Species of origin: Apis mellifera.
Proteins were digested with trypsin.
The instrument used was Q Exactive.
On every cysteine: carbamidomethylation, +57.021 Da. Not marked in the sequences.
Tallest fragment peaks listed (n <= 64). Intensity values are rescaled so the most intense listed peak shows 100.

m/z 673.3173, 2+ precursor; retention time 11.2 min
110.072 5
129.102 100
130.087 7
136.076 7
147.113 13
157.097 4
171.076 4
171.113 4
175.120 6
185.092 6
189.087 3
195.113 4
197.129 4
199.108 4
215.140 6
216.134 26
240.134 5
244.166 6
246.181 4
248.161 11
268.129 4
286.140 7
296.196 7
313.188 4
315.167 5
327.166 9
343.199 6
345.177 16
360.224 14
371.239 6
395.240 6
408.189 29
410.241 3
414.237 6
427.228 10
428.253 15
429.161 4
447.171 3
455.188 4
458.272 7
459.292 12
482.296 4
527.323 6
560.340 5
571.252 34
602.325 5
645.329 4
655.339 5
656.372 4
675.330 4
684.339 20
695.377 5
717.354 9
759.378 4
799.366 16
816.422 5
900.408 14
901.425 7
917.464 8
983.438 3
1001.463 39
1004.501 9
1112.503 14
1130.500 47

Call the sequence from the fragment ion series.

The precursor ion at m/z 673.3173 carries charge 2+, so its neutral mass is 1344.620 Da.

y series, C-terminal residue first, counted from water plus a proton (19.018):
y1 147.113: +128.095 = K
y2 248.161: +101.048 = T
y3 408.189: +160.028 = C(+57.02)
y4 571.252: +163.063 = Y
y5 684.339: +113.087 = L/I
y6 799.366: +115.027 = D
y7 900.408: +101.042 = T
y8 1001.463: +101.055 = T
y9 1130.500: +129.037 = E
Mass difference, last y ion to MH+: 215.13 = a gap (could be K + S, in either order)

b-ion ladder, read starting at the N-terminus, from a single proton (1.007):
b2 216.134: +215.127 = a gap (could be K + S, in either order)
b3 345.177: +129.043 = E

Together the steps give [gap 215.127]ETTDLYCTK, with each open stretch written as its mass. L is written for L/I.

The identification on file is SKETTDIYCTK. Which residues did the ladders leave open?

SK weighs 215.127, for the gap of 215.127.
Calculated mass 1344.623 Da; observed 1344.620 Da.

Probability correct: 99%
Fragment annotation: 129.10 -> y1-H2O; 130.09 -> y1-NH3; 136.08 -> immonium Y; 147.11 -> y1; 199.11 -> b2-NH3; 216.13 -> b2; 248.16 -> y2; 327.17 -> b3-H2O; 345.18 -> b3; 408.19 -> y3; 447.17 -> ETTD internal; 571.25 -> y4; 684.34 -> y5; 799.37 -> y6; 900.41 -> y7; 1001.46 -> y8; 1112.50 -> y9-H2O; 1130.50 -> y9
Likely co-fragmented peptide: ASSPSTVDNLNNK [z=2] - 602.33 -> y5; 717.35 -> y6; 816.42 -> y7; 917.46 -> y8; 1004.50 -> y9